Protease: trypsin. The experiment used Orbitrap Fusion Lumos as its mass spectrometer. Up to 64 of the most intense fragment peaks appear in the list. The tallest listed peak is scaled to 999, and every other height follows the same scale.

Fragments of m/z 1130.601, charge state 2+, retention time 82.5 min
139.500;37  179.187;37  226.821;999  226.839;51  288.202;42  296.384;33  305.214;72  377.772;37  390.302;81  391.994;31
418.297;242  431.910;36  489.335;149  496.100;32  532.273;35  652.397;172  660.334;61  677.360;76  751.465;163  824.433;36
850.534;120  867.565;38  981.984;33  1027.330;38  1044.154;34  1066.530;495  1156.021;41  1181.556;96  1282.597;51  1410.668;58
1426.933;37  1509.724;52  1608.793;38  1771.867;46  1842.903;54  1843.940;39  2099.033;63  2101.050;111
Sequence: [TMTpro]-IAYVVQTN[Deamidated]GGQFPYELR [secure, 99%]
PTMs: a TMTpro tag on the N-terminus and deamidation on N8
Formula: C98[13C]7H159N23[15N]2O30
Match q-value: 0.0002
Measured neutral mass: 2259.187 Da
Order taken from the database: G9-Q11, P13-Y14, L16-R17
Ions assigned:
288.202	y2
305.214	cleaved tag
390.302	a1
418.297	b1
489.335	b2
652.397	b3
660.334	y5-NH3
677.360	y5
751.465	b4
824.433	y6
850.534	b5
1066.530	y9
1181.556	y10
1282.597	y11
1410.668	y12
1509.724	y13
1608.793	y14
1771.867	y15
1842.903	y16
1843.940	b14